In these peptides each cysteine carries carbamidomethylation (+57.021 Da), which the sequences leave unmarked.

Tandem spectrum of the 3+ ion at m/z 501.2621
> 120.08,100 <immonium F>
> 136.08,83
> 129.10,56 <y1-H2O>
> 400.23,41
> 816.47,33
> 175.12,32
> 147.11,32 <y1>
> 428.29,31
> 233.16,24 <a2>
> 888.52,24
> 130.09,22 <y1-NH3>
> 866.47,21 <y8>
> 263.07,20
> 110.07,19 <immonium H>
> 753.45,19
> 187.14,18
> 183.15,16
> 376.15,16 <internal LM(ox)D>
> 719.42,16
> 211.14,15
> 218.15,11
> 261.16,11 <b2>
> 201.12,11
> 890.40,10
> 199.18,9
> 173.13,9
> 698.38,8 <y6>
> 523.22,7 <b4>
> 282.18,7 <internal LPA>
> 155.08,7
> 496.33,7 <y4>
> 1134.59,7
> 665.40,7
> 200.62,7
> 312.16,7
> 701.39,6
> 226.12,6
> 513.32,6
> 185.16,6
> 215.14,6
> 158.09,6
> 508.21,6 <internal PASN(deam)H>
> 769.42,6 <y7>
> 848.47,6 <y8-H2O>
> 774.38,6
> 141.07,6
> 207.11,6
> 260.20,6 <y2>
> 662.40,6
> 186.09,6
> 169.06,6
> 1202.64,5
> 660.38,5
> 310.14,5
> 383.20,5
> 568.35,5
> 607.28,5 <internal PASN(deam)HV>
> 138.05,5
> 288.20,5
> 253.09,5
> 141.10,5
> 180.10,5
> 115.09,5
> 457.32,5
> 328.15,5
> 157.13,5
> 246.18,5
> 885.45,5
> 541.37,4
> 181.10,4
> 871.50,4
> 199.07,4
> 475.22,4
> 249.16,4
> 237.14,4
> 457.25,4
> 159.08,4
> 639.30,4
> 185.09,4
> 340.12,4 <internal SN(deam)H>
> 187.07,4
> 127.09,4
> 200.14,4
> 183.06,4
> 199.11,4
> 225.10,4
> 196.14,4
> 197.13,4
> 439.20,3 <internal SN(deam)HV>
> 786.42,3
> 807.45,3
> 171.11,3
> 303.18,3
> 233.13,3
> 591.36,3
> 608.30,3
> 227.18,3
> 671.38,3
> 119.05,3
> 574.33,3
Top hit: FLM(ox)DLPASN(deam)HVLK, highly likely, 95%
PTMs: oxidation on M3 and deamidation on N9
Mass error: -0.1 ppm
Cleavages seen: 8 of 12
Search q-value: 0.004
Protein match: NTF2-related export protein (SFRICE_014942, A0A2H1WQ09)
Species: Spodoptera frugiperda
Observed mass: 1500.764 Da
Stretches of unproven order: F1-L2, M3-D4, S8-N9, H10-V11

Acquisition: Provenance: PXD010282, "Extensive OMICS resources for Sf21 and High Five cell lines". Organisms in this study: Spodoptera frugiperda and Trichoplusia ni. Conditions of this sample: strain: Sf21; material: cells; extract: tryptic peptides, high pH reversed-phase prefractionated; method: MaxQuant Andromeda peak list, HCD FTMS. The proteins underwent trypsin digestion. Fragment peaks have been charge-reduced to 1+ wherever their charge could be determined.